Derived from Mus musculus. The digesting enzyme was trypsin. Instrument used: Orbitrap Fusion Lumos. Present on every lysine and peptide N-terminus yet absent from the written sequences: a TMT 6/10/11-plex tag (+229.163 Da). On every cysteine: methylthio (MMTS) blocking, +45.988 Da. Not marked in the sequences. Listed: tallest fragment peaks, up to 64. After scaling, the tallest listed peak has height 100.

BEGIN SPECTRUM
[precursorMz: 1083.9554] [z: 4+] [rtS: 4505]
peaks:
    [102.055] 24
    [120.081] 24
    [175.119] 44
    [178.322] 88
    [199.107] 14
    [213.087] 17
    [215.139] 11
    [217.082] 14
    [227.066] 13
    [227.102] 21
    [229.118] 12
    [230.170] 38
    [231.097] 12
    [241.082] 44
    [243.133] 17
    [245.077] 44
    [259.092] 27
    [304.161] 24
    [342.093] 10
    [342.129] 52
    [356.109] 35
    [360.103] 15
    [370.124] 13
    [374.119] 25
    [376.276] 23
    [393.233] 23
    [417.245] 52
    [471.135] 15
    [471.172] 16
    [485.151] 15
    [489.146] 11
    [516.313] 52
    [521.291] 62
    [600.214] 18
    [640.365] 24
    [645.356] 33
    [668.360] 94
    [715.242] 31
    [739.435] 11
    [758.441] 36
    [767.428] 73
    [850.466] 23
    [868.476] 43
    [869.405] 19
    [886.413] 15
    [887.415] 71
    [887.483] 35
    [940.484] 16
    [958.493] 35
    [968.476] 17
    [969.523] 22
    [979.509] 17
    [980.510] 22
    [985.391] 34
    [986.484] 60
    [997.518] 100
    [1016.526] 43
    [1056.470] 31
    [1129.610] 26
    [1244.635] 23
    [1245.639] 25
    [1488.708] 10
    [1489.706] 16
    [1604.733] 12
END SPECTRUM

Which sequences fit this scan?
YQFVTEPEDEEDEEDEEEEEDDEDLEELEVLER - very high, 99%

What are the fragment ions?
175.12 y1 | 304.16 y2 | 417.25 y3 | 516.31 y4 | 645.36 y5 | 758.44 y6 | 887.48 y7 | 1016.53 y8 | 1129.61 y9 | 1244.64 y10 | 1488.71 y12 | 393.23 b1 | 521.29 b2 | 668.36 b3 | 767.43 b4 | 868.48 b5 | 997.52 b6 | 850.47 b5-H2O | 979.51 b6-H2O | 640.37 a3 | 739.44 a4 | 969.52 a6 | 199.11 int. EP-CO | 213.09 int. TE-H2O | 215.14 int. LE-CO | 217.08 int. ED-CO | 227.07 int. ED-H2O | 227.10 int. EP | 229.12 int. DL | 231.10 int. TE | 241.08 int. EE-H2O | 243.13 int. LE | 245.08 int. ED | 259.09 int. EE | 342.09 int. EDD-H2O | 342.13 int. PED | 356.11 int. EDE-H2O | 360.10 int. EDD | 374.12 int. EDE | 471.17 int. EPED | 489.15 int. DEED | 600.21 int. PEDEE | 715.24 int. PEDEED | 102.06 immonium E | 120.08 immonium F | 230.17 tag ion | 1245.64 y10+i | 1489.71 y12+i

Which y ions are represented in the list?
y1, y2, y3, y4, y5, y6, y7, y8, y9, y10 and y12.

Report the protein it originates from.
Reticulon-4 (Rtn4, Q99P72), residues 26 to 58.